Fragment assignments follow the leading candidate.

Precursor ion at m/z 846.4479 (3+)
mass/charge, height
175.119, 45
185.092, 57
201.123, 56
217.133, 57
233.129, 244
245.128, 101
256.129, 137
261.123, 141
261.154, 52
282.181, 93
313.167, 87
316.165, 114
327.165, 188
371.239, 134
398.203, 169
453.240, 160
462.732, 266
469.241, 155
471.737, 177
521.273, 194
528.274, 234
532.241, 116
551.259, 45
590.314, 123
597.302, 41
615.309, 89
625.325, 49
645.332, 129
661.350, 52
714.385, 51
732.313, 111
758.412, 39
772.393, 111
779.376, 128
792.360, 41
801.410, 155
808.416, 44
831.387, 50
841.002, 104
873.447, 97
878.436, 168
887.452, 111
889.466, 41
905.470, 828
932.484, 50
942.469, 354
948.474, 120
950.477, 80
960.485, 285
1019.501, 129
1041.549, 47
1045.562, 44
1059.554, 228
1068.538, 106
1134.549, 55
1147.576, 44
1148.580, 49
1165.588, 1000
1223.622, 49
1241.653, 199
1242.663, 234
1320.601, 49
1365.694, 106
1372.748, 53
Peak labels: 261.154 -> y2; 590.314 -> y5; 661.350 -> y6; 808.416 -> y7; 905.470 -> y8; 453.240 -> y8(2+); 1068.538 -> y9; 1165.588 -> y10; 1365.694 -> y12; 528.274 -> b4; 625.325 -> b5; 313.167 -> b5(2+); 772.393 -> b6; 873.447 -> b7; 960.485 -> b8; 1059.554 -> b9; 1372.748 -> b12; 887.452 -> y8-H2O; 1147.576 -> y10-H2O; 1148.580 -> y10-NH3; 256.129 -> b4-NH3(2+); 942.469 -> b8-H2O; 471.737 -> b8-H2O(2+); 1041.549 -> b9-H2O; 521.273 -> b9-H2O(2+); 1241.653 -> b11-H2O; 371.239 -> a3; 932.484 -> a8; 201.123 -> internal LS; 217.133 -> internal PF-CO; 233.129 -> internal PY-CO; 245.128 -> internal PF; 261.123 -> internal PY; 316.165 -> internal PFA; 532.241 -> internal PFASE; 1242.663 -> b11-H2O M+1
Matches: {"[Carbamidomethyl]-KNVEPFTSVLSLPYPFASEINK": 0.40, "K[Carbamidomethyl]NVEPFTSVLSLPYPFASEINK": 0.20, "KNVE[Carbamidomethyl]PFTSVLSLPYPFASEINK": 0.10, "anything else": 0.30}
Neutral mass: 2536.322 Da

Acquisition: Derived from Homo sapiens. Experimental condition: strain: HEK293T; material: cells; treatment: paclitaxel (mitotic arrest); time: mitosis; medium: DMEM with 10% fetal bovine serum; extract: anti-FLAG immunoprecipitation, in-gel digest. Enzyme: trypsin. Fragment spectra were generated by HCD and measured on Q Exactive HF.